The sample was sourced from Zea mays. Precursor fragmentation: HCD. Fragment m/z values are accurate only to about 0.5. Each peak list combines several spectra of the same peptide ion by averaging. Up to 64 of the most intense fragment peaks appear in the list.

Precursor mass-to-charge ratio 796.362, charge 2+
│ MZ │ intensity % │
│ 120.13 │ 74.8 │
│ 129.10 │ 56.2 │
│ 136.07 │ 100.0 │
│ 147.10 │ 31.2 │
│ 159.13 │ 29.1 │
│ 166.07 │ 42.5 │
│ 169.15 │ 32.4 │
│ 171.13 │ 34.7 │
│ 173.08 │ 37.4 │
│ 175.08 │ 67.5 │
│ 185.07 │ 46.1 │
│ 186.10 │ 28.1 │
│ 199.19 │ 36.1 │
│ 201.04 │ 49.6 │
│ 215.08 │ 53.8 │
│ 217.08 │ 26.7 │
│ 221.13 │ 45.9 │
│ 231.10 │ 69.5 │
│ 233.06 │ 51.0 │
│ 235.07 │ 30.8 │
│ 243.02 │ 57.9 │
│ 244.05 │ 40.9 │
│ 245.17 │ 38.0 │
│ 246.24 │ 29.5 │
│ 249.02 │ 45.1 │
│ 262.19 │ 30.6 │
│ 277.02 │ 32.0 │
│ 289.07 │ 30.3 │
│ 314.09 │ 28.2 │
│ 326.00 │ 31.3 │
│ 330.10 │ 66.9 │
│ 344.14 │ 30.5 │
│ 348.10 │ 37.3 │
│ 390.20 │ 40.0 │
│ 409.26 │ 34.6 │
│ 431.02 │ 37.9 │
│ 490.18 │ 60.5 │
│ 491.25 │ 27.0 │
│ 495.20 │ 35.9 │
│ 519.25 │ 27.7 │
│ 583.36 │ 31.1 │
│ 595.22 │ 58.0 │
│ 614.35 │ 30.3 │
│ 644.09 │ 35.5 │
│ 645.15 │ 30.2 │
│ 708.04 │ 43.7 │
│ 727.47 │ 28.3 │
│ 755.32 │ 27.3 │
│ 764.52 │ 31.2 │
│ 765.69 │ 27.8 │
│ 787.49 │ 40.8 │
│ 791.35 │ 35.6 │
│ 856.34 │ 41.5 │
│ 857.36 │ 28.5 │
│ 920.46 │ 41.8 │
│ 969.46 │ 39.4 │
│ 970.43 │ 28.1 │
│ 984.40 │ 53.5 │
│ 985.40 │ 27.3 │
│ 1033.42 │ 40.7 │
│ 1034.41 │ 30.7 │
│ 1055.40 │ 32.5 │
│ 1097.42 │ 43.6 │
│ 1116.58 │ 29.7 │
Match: FTVM[+15.9949]LEM[+15.9949]LGEM[+15.9949]SR - near certain, 99%
Calculated monoisotopic mass: 1590.7092 Da; Explained intensity: 26%; Bond coverage: 8 of 12; Order not shown by the fragments: F1-T2, E6-L8, G9-E10
Peak labels:
175.08  y1
262.19  y2
409.26  y3
595.22  y5
984.40  y8
1097.42  y9
249.02  b2
348.10  b3
495.20  b4
231.10  b2-H2O
330.10  b3-H2O
221.13  a2
787.49  p-H2O(2+)
985.40  y8 13C